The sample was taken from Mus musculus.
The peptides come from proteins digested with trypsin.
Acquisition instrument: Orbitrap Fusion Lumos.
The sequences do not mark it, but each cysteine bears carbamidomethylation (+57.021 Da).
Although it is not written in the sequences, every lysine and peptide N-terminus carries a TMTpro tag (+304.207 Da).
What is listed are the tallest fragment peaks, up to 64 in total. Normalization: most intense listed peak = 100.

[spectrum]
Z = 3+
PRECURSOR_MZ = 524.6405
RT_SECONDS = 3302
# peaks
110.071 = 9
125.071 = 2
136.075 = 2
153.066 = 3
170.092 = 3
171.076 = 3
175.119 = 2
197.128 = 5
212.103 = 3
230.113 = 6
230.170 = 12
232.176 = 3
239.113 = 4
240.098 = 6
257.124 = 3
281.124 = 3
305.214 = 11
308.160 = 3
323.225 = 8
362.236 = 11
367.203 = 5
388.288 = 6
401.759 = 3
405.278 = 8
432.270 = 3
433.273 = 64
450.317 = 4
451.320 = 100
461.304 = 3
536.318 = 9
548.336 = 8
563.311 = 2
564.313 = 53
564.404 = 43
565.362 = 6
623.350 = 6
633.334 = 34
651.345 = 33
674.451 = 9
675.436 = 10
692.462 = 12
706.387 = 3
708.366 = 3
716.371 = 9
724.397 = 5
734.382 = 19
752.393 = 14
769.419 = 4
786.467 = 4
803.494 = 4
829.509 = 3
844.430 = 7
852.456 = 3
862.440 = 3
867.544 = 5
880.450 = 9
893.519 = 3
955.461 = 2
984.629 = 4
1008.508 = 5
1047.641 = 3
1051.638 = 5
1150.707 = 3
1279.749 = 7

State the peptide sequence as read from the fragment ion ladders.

The precursor's neutral mass is 1570.900 Da, given m/z 524.6405 and charge 3+.

With water plus a proton (19.018) as the starting point, the y ladder from the C-terminus reads:
y1 451.320: +432.302 = K(+304.21)
y2 564.404: +113.084 = L/I
y3 692.462: +128.058 = Q
MH+ minus the last y ion: 879.44 = residues left unassigned

b fragments, read from the N-terminus, starting with one proton (1.007):
b1 362.236: +361.229 = G with the terminal +304.21
b2 433.273: +71.037 = A
b3 564.313: +131.040 = M
b4 651.345: +87.032 = S
b5 752.393: +101.048 = T
b6 880.450: +128.057 = Q
b7 1008.508: +128.058 = Q
Interval from the last b ion to the full peptide (MH+ less H2O): 545.39 = a gap, perhaps K(+304.21) + L/I

Assigned peptide GAMSTQQIK, theoretical mass 1570.900 Da. The masses do not tell L from I, so that choice is not read from the ladders.

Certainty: 0.99
What each peak is:
mz,ion
451.320,y1
433.273,b2
564.313,b3
564.404,y2
633.334,b4-18
651.345,b4
734.382,b5-18
752.393,b5
692.462,y3
305.214,cleaved tag
362.236,b1
675.436,y3-17
880.450,b6
536.318,a3
674.451,y3-18
405.278,a2
623.350,a4
230.113,int(TQ)
724.397,a5
1008.508,b7
803.494,y4-17
212.103,int(TQ-18)
862.440,b6-18
852.456,a6
257.124,int(QQ)